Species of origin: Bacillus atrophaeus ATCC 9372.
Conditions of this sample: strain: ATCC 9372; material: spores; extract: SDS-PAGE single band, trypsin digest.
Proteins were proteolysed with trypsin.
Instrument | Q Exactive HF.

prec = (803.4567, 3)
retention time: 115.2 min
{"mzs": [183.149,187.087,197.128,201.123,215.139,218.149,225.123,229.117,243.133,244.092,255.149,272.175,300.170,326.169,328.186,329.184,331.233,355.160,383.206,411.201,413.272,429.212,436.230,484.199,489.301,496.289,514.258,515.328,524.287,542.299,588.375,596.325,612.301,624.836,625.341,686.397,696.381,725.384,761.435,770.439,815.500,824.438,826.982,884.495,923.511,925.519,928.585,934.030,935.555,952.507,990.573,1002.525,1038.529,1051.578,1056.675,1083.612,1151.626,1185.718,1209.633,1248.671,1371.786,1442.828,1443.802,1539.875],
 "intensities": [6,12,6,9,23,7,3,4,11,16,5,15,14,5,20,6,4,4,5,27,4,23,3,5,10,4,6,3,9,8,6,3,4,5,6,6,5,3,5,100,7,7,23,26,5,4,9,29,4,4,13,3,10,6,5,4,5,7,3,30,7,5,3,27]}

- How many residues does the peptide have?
  A total of 22 residues.

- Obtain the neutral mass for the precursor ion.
  Neutral mass = 3 × (m/z − 1.00728) = 2407.348 Da.

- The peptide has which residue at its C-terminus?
  Lysine, symbol K.

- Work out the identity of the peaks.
  770.439 is y15²⁺; 934.030 is y18²⁺; 1539.875 is y15; 411.201 is b3-H2O; 884.495 is y17²⁺; 826.982 is y16²⁺; 429.212 is b3; 215.139 is a2; 328.186 is internal LVD; 272.175 is internal LW-CO; 300.170 is internal LW; 990.573 is y19²⁺; 243.133 is b2; 489.301 is y5; 928.585 is y9; 524.287 is b4-H2O; 201.123 is y2-NH3; 542.299 is b4; 815.500 is y8; 1371.786 is y13; 218.149 is y2; 1185.718 is y11; 686.397 is y13²⁺; 588.375 is y6; 761.435 is y15-H2O²⁺; 1056.675 is y10; 1442.828 is y14; 326.169 is internal DIP; 355.160 is internal PAGE; 925.519 is y18-NH3²⁺; 229.117 is internal DI; 1083.612 is y20²⁺; 612.301 is internal PAGEEK; 331.233 is y3; 225.123 is b2-H2O

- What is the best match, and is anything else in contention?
  ELWLVDIPAGEEKLNIVGTLAK, 99%

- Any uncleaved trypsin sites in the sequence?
  Uncut after K13; total 1.

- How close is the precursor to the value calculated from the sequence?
  The mass error is +5.0 ppm, as the calculated m/z is 803.4527.